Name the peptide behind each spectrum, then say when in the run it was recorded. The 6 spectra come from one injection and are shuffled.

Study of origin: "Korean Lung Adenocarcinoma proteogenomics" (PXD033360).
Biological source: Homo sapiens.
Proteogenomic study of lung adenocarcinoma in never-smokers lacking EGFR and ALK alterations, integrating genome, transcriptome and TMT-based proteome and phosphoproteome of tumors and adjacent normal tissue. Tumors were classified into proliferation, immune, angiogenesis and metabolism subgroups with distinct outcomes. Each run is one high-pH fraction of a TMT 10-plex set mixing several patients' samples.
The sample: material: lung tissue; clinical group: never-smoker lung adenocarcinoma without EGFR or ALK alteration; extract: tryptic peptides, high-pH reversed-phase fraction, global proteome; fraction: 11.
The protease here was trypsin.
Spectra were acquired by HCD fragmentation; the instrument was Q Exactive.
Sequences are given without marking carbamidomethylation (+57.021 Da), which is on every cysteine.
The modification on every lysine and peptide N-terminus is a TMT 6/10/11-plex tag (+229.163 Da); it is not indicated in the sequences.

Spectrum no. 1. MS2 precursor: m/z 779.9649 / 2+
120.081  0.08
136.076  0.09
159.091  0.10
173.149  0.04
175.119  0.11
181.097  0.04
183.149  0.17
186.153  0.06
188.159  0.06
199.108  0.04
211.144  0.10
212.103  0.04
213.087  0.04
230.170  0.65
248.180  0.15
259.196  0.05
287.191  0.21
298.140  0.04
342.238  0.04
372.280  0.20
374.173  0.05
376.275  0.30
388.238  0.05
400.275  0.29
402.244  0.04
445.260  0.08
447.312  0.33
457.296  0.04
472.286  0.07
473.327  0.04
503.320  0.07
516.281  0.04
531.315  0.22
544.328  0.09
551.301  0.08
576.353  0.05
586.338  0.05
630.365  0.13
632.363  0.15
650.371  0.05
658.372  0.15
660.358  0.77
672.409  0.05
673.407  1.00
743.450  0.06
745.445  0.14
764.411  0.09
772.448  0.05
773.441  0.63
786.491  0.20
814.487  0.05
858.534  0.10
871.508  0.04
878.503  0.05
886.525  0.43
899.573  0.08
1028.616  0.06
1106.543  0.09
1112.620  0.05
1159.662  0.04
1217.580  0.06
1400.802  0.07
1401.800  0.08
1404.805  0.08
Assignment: GLMELLPEAK
P(correct): 0.99
Ion assignments: {"673.407": "y4", "660.358": "b4", "230.170": "intact tag", "773.441": "b5", "886.525": "b6", "447.312": "y2", "376.275": "y1", "400.275": "b2", "531.315": "b3", "287.191": "b1", "786.491": "y5", "372.280": "a2", "183.149": "int. LP-CO", "632.363": "a4", "745.445": "a5", "211.144": "int. LP", "858.534": "a6", "899.573": "y6", "503.320": "a3", "1028.616": "y7", "374.173": "int. LME", "259.196": "a1", "1112.620": "b8", "576.353": "y3", "1159.662": "y8", "298.140": "int. PEA"}
Retention time: 165.9 min

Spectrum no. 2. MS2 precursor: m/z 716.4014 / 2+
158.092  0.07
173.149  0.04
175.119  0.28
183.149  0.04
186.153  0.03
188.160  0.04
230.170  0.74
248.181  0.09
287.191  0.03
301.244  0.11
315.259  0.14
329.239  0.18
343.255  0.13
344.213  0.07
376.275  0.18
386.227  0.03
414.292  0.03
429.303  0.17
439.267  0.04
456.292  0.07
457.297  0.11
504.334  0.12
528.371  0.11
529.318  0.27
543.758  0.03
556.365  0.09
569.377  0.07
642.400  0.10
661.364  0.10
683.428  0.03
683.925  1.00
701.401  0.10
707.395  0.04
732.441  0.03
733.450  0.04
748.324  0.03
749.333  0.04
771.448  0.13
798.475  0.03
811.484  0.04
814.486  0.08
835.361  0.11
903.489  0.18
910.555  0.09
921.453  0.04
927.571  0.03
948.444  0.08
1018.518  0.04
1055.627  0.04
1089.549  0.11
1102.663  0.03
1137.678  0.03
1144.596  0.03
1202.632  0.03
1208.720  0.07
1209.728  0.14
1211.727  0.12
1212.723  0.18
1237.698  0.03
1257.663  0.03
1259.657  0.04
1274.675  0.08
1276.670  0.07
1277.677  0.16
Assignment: LADIEQSTGIR
P(correct): 0.99
Ion assignments: {"230.170": "intact tag", "175.119": "y1", "529.318": "b3", "903.489": "y8", "315.259": "a1", "771.448": "b5", "343.255": "b1", "1089.549": "y10", "661.364": "y6", "642.400": "b4", "158.092": "y1-NH3", "1018.518": "y9", "707.395": "precursor-H2O^2+", "1144.596": "b9", "414.292": "b2"}
Probably co-isolated: VVGSELIQK, charge 2, m/z 715.96; its peaks: y1 376.275, y2 504.334, b5 701.401, b6 814.486, b7 927.571, b8 1055.627, y8 1102.663
Retention time: 141.4 min

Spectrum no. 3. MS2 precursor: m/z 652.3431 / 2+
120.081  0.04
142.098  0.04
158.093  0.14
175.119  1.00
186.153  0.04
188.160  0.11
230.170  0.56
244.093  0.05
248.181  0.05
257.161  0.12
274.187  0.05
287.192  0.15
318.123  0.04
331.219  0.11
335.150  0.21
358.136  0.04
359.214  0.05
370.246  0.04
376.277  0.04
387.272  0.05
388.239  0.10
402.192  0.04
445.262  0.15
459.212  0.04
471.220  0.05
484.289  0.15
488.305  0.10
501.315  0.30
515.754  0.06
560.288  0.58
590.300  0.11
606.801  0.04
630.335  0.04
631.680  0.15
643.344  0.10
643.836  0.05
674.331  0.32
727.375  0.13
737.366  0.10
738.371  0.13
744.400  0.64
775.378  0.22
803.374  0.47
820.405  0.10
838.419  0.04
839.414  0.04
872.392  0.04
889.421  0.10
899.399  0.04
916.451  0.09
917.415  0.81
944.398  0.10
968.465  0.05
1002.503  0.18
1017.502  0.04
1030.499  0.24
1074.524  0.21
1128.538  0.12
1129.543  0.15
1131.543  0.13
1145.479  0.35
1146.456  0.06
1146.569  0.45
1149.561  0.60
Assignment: GTGDNENLVR
P(correct): 0.99
Ion assignments: {"175.119": "y1", "917.415": "b7", "744.400": "y6", "560.288": "b4", "230.170": "intact tag", "803.374": "b6", "674.331": "b5", "501.315": "y4", "1030.499": "b8", "775.378": "a6", "1002.503": "a8", "445.262": "b3", "484.289": "y4-NH3", "287.192": "b1", "158.093": "y1-NH3", "727.375": "y6-NH3", "257.161": "y2-NH3", "889.421": "a7", "388.239": "b2", "643.344": "precursor-H2O^2+", "916.451": "y8", "274.187": "y2", "387.272": "y3", "244.093": "int. NE", "471.220": "int. NENL", "643.836": "precursor-NH3^2+", "1017.502": "y9", "358.136": "int. NEN", "899.399": "b7-H2O", "370.246": "y3-NH3"}
Retention time: 91.6 min

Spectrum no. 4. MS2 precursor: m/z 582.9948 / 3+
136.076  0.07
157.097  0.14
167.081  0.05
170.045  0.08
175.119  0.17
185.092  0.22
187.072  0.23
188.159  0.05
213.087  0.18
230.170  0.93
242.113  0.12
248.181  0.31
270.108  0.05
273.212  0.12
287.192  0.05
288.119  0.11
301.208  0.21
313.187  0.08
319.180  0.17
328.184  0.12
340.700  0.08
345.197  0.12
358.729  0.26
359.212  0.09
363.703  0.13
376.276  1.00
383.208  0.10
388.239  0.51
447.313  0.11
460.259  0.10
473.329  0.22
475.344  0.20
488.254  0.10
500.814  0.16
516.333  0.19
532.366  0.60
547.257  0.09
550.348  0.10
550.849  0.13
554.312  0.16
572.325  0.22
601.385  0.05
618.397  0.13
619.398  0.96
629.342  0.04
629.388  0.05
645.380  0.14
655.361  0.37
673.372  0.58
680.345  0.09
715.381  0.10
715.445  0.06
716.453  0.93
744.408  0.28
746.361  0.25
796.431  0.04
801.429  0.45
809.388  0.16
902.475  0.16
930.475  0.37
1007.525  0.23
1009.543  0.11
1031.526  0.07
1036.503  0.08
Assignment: ASPSTAGETPSGVK
P(correct): 0.99
Ion assignments: {"376.276": "y1", "619.398": "y4", "230.170": "intact tag", "716.453": "y5", "532.366": "y3", "673.372": "b5", "388.239": "b2", "801.429": "b7", "655.361": "b5-H2O", "930.475": "b8", "744.408": "b6", "358.729": "y5^2+", "187.072": "int. GE", "185.092": "int. SP", "572.325": "b4", "301.208": "b1", "475.344": "y2", "554.312": "b4-H2O", "902.475": "a8", "157.097": "int. GV", "645.380": "a5", "273.212": "a1", "242.113": "int. PSG", "288.119": "int. GET", "1031.526": "b9", "601.385": "y4-H2O", "167.081": "int. SP-H2O", "270.108": "int. GET-H2O"}
Retention time: 101.1 min

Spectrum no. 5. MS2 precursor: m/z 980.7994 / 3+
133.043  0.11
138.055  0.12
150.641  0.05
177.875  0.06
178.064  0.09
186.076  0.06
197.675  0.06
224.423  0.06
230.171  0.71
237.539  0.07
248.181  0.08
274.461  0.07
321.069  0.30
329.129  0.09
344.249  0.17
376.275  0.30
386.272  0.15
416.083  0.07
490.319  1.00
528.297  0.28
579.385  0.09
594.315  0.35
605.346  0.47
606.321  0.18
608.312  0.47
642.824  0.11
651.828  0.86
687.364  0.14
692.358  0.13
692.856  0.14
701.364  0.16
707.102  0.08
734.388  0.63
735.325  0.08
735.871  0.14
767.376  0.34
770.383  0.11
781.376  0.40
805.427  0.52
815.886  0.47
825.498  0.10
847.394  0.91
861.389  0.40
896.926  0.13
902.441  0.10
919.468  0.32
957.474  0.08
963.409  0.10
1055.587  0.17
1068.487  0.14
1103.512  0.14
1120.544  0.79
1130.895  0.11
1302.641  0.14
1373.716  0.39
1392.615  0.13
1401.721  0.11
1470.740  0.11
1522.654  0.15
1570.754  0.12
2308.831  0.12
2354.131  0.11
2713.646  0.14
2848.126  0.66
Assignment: RPIGSWECSVCCVSNNAEDNK
P(correct): 0.99
Ion assignments: {"490.319": "y2", "651.828": "b9^2+", "1120.544": "y8", "230.171": "intact tag", "734.388": "y4", "805.427": "y5", "605.346": "y3", "608.312": "b8^2+", "861.389": "b12^2+", "781.376": "b11^2+", "1373.716": "a10", "919.468": "y6", "376.275": "y1", "321.069": "int. CC", "528.297": "b7^2+", "1055.587": "b7", "701.364": "b10^2+", "386.272": "b1", "1522.654": "y11-NH3", "1302.641": "b9", "1103.512": "y8-NH3", "1068.487": "b16^2+", "692.856": "b10-H2O^2+ iso1", "692.358": "b10-H2O^2+", "642.824": "b9-H2O^2+", "1401.721": "b10", "133.043": "imm. C(cam)", "902.441": "y6-NH3", "579.385": "b3-NH3"}
Retention time: 130.8 min

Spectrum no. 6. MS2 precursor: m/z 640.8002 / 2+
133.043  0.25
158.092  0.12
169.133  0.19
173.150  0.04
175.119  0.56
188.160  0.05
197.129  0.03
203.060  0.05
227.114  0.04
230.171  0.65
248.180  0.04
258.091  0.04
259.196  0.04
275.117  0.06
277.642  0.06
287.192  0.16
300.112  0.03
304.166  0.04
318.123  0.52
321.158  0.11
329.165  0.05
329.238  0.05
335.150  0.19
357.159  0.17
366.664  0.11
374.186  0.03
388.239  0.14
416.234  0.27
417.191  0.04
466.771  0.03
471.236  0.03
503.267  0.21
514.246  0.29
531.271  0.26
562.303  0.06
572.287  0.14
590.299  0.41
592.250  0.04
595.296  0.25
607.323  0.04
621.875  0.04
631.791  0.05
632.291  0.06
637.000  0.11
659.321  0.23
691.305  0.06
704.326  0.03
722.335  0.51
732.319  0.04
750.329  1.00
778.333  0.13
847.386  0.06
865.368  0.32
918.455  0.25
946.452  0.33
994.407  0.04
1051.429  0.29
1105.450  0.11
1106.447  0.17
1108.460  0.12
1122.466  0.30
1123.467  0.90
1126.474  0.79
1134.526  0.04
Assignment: GESSCPVCR
P(correct): 0.99
Ion assignments: {"750.329": "b5", "230.171": "intact tag", "175.119": "y1", "318.123": "y2-NH3", "722.335": "a5", "590.299": "b4", "946.452": "b7", "865.368": "y7", "514.246": "y4-NH3", "416.234": "b2", "531.271": "y4", "918.455": "a7", "133.043": "imm. C(cam)", "503.267": "b3", "335.150": "y2", "169.133": "int. PV-CO", "357.159": "int. CPV", "287.192": "b1", "388.239": "a2", "572.287": "b4-H2O", "778.333": "y6", "158.092": "y1-NH3", "562.303": "a4", "691.305": "y5", "632.291": "precursor-NH3^2+", "847.386": "b6", "631.791": "precursor-H2O^2+", "732.319": "b5-H2O", "994.407": "y8", "259.196": "a1", "258.091": "int. CP", "417.191": "y3-NH3", "197.129": "int. PV"}
Retention time: 76.3 min